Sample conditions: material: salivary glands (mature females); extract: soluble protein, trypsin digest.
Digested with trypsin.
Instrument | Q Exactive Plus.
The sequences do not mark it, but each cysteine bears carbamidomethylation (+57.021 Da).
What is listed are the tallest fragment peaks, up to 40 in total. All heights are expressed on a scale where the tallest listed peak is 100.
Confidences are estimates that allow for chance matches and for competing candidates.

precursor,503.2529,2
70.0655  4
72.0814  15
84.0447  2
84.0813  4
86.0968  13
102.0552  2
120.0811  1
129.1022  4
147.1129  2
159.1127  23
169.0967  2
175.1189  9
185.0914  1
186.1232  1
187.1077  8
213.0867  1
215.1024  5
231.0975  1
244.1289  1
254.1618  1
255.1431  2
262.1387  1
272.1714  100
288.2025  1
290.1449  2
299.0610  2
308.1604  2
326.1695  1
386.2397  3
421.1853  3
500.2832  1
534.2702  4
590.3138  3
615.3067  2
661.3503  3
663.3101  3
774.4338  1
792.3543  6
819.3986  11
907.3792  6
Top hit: SVGFDNPAAK, probability 0.99
Mods: none
Elemental formula: C44H68N12O15
Calculated mass: 1004.4927 Da
Mass error: -1.5 ppm
Explained intensity: 32%
Backbone bonds with an ion: 6 of 9
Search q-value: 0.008
Order not fixed by the main ion series: S1-V2, P7-A9
Peak annotations: 70.0655 = immonium P; 72.0814 = immonium V; 84.0813 = immonium K-NH3; 120.0811 = immonium F; 129.1022 = y1-H2O; 147.1129 = y1; 159.1127 = a2; 169.0967 = b2-H2O; 187.1077 = b2; 244.1289 = b3; 308.1604 = y6++; 386.2397 = y4; 500.2832 = y5; 615.3067 = y6; 819.3986 = y8